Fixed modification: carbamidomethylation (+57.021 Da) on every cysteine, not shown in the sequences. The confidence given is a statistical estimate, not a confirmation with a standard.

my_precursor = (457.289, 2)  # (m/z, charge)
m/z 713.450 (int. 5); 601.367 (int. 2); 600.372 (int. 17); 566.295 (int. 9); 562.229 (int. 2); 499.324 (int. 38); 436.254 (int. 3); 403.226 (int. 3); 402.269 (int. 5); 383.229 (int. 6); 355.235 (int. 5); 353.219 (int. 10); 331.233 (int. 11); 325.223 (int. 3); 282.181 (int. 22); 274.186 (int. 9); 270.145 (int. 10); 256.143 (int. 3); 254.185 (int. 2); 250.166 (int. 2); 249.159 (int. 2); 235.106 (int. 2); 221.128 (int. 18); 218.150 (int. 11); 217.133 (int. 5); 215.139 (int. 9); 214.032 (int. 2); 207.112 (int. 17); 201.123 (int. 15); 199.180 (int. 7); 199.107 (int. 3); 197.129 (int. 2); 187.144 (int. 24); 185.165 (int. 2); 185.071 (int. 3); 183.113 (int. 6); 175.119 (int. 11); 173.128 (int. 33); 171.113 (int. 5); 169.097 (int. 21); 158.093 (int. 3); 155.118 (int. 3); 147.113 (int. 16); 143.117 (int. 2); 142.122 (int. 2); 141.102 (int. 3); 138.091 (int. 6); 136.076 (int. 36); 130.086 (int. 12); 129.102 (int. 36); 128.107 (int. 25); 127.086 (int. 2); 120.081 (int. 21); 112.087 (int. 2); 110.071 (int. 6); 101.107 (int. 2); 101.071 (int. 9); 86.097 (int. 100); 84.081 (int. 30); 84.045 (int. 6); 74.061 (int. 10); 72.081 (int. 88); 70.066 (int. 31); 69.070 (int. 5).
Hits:
* VTITPAIAK (prob. 99%)
Modifications: none; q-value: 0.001; Protein match: Peptidoglycan glycosyltransferase (SAMN04488557_1239, A0A1I7N406); Location: 86-94; Precursor neutral mass: 912.563 Da; Residues the ladder does not order: V1-T2
Peaks accounted for: 147.11 -> y1; 218.15 -> y2; 331.23 -> y3; 402.27 -> y4; 499.32 -> y5; 250.17 -> y5++; 600.37 -> y6; 713.45 -> y7; 201.12 -> b2; 129.10 -> y1-H2O; 130.09 -> y1-NH3; 183.11 -> b2-H2O; 173.13 -> a2; 141.10 -> int(PA-CO); 169.10 -> int(PA); 171.11 -> int(TP-CO); 187.14 -> int(TI-CO); 197.13 -> int(TI-H2O); 199.11 -> int(TP); 215.14 -> int(TI); 270.15 -> int(TPA); 282.18 -> int(PAI); 353.22 -> int(PAIA); 383.23 -> int(ITPA); 70.07 -> immonium P; 72.08 -> immonium V; 74.06 -> immonium T; 84.08 -> immonium K-NH3; 86.10 -> immonium L/I; 101.11 -> immonium K

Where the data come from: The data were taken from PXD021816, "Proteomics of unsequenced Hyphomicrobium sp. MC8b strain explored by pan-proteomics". The sample comes from Hyphomicrobium sp. MC8b. Conditions of this sample: strain: MC8b; material: cells; medium: mineral minimal medium; time: exponential phase; genome: PRJEB40967. Digestion was done with trypsin. The mass spectrometer used for acquisition was Q Exactive HF.